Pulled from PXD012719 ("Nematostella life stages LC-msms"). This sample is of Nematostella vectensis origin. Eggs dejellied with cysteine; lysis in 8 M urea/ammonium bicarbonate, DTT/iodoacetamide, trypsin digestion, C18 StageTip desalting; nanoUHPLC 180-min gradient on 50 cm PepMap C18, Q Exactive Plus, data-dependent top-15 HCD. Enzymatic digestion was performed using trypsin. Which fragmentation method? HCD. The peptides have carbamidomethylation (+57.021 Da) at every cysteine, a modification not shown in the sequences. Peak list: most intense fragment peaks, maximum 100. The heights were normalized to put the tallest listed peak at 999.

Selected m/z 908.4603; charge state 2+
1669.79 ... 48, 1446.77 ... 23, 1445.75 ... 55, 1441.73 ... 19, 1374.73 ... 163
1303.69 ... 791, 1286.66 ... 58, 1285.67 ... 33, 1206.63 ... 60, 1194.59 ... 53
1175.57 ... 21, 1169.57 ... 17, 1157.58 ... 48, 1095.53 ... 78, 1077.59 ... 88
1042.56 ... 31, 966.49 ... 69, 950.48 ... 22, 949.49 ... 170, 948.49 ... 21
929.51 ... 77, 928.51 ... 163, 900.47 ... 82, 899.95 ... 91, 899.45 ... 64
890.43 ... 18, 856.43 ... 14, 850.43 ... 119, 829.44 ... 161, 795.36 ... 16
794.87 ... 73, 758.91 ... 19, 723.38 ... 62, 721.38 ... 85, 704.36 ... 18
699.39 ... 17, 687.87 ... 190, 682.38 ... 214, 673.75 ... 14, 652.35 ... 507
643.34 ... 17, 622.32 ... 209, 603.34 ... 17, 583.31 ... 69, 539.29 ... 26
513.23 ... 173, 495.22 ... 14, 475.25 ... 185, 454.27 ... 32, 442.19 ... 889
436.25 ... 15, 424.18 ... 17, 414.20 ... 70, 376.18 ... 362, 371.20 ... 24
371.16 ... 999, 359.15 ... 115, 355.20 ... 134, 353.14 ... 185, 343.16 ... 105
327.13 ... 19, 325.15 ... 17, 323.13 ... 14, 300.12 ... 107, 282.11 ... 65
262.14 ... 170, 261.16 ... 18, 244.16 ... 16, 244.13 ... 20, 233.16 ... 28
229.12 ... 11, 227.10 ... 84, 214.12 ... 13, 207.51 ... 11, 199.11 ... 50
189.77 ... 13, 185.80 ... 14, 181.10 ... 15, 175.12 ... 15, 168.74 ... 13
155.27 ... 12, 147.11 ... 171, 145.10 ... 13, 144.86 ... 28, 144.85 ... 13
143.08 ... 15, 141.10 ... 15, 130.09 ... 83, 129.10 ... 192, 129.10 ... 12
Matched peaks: 147.11 (y1), 262.14 (y2), 376.18 (y3), 475.25 (y4), 622.32 (y5), 721.38 (y6), 850.43 (y7), 949.49 (y8), 1077.59 (y9), 539.29 (y9^2+), 1206.63 (y10), 1303.69 (y11), 652.35 (y11^2+), 1374.73 (y12), 687.87 (y12^2+), 1445.75 (y13), 723.38 (y13^2+), 758.91 (y14^2+), 300.12 (b3), 371.16 (b4), 442.19 (b5), 513.23 (b6), 966.49 (b10), 1095.53 (b11), 1194.59 (b12), 1669.79 (b16), 129.10 (y1-H2O), 130.09 (y1-NH3), 244.13 (y2-H2O), 359.15 (y3-NH3), 704.36 (y6-NH3), 1285.67 (y11-H2O), 1286.66 (y11-NH3), 643.34 (y11-H2O^2+), 282.11 (b3-H2O), 353.14 (b4-H2O), 424.18 (b5-H2O), 495.22 (b6-H2O), 343.16 (a4), 414.20 (a5), 899.45 (precursor-H2O^2+), 899.95 (precursor-NH3^2+), 143.08 (int AA), 199.11 (int PE-CO), 214.12 (int VN), 227.10 (int PE), 355.20 (int PEK), 454.27 (int PEKV), 583.31 (int PEKVE), 682.38 (int PEKVEV)
First choice: [Gln->pyro-Glu]-QSTAAAPEKVEVFVNDK (99%)
Modifications: cyclisation to pyroglutamate on the N-terminus
Chemical formula: C80H126N20O28
Calculated monoisotopic mass: 1814.9050 Da
Precursor error: +0.6 ppm
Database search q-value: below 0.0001
From protein: NADH-ubiquinone oxidoreductase 75 kDa subunit, mitochondrial (NEMVEDRAFT_v1g226219, A7RI03)
Location: 27-43
Species: Nematostella vectensis
Measured neutral mass: 1814.906 Da
Order taken from the database: Q1-T3